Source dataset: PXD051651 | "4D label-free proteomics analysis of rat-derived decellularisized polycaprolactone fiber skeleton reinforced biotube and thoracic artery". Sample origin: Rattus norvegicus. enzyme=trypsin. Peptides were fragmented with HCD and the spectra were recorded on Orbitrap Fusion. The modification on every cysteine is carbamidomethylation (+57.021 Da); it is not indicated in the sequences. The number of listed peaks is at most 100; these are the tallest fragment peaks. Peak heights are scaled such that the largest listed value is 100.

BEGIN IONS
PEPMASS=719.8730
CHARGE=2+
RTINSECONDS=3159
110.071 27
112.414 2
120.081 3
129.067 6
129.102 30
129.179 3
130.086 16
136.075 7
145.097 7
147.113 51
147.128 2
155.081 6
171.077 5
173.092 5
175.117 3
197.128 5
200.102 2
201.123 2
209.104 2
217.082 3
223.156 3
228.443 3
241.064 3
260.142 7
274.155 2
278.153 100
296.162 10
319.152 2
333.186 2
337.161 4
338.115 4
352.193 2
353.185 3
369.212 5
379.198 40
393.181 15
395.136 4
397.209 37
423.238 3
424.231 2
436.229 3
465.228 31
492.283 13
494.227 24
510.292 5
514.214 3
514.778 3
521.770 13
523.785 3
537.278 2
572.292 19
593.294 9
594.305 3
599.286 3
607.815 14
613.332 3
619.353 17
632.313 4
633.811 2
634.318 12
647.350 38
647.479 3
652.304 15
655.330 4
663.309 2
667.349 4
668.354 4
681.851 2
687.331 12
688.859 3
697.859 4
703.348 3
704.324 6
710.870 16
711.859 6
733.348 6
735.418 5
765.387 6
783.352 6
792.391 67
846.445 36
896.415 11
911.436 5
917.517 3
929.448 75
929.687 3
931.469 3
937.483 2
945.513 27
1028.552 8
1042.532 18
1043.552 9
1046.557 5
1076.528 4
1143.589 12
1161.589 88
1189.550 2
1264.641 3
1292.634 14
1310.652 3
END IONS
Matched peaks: y1+ +K = 147.113, y2+ +M = 278.153, y3+ +D = 393.181, y4+ +T = 494.227, y5+ +V = 593.294, y7+ +AQ = 792.391, y8+ +H = 929.448, y8++ = 465.228, y9+ +L = 1042.532, y9++ = 521.770, y10+ +T = 1143.589, y10++ = 572.292, y11++ +A = 607.815, b3+ +(-17.03)-QIA = 296.162, b4+ +T = 397.209, b5+ +L = 510.292, b6+ +H = 647.350, b8+ +AQ = 846.445, b9+ +V = 945.513, b10+ +T = 1046.557, b10++ = 523.785, b11+ +D = 1161.589, b12+ +M = 1292.634, y1-H2O+ = 129.102, y1-NH3+ = 130.086, y2-H2O+ = 260.142, y6-H2O+ = 703.348, y6-NH3+ = 704.324, y8-H2O+ = 911.436, b4-H2O+ = 379.198, b5-H2O+ = 492.283, b10-H2O+ = 1028.552, b10-H2O++ = 514.778, a2+ = 197.128, a4+ = 369.212, a6+ = 619.353, a9+ = 917.517, a12+ = 1264.641, precursor-H2O++ = 710.870, internal-AT-CO = 145.097, internal-AT-H2O = 155.081, internal-AT = 173.092, internal-AQ = 200.102, internal-VT = 201.123, internal-HA = 209.104, internal-TD = 217.082, internal-HAQ = 337.161, internal-ATLH = 423.238, internal-HAQV = 436.229, immonium H = 110.071
Match: (-17.03)-QIATLHAQVTDMK
Certainty: very strong, 99%
Next best: none found
Molecular formula: C62H103N17O20S; Monoisotopic mass: 1437.7286 Da; Precursor mass error: +2.0 ppm; Intensity explained: 82%; Backbone bonds with an ion: 10 of 12; Measured neutral mass: 1437.731 Da; Order not fixed by the main ion series: Q1-I2, A7-Q8